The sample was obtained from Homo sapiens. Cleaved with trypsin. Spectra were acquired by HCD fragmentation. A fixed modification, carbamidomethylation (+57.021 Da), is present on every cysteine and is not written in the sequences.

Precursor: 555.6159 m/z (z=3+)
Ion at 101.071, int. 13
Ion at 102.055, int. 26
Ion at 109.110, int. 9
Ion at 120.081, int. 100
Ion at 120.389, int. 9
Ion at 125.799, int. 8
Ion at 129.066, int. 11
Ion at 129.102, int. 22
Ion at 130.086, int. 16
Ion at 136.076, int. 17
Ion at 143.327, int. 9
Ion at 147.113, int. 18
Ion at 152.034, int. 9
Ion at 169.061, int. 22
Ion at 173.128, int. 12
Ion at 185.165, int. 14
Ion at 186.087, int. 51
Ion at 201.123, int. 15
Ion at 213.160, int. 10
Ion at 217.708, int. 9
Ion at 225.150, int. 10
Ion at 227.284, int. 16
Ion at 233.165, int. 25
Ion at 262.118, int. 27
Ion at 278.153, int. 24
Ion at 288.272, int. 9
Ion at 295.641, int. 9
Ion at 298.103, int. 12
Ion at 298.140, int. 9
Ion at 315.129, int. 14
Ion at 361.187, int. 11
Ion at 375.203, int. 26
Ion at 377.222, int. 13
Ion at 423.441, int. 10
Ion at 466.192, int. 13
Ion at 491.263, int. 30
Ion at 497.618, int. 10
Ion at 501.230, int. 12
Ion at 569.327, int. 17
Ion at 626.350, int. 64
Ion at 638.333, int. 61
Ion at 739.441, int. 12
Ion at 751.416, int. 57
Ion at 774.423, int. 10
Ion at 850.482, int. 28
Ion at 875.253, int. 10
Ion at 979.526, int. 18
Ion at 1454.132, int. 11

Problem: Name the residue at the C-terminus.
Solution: Lysine [K].

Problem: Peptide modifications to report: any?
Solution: No modifications to list.

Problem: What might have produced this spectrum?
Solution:
1) GQDSLGQEVLFNVMK (confidence 99%)

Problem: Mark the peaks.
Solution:
mz,ion
120.081,immonium F
638.333,y5
751.416,y6
186.087,b2
491.263,y4
850.482,y7
262.118,FN internal
102.055,immonium E
375.203,LFN internal
278.153,y2
169.061,b2-NH3
129.102,y1-H2O
147.113,y1
979.526,y8
130.086,y1-NH3
201.123,SL internal
315.129,GQE internal
185.165,VL-CO internal
101.071,immonium Q
377.222,y3
173.128,SL-CO internal
501.230,b5
361.187,FNV internal
213.160,VL internal

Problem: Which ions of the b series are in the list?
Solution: b2 and b5.

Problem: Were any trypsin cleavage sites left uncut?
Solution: Zero missed sites.

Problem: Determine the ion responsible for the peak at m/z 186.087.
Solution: Peak at m/z 186.087, assigned b2: the first 2 residues (GQ), charge 1+.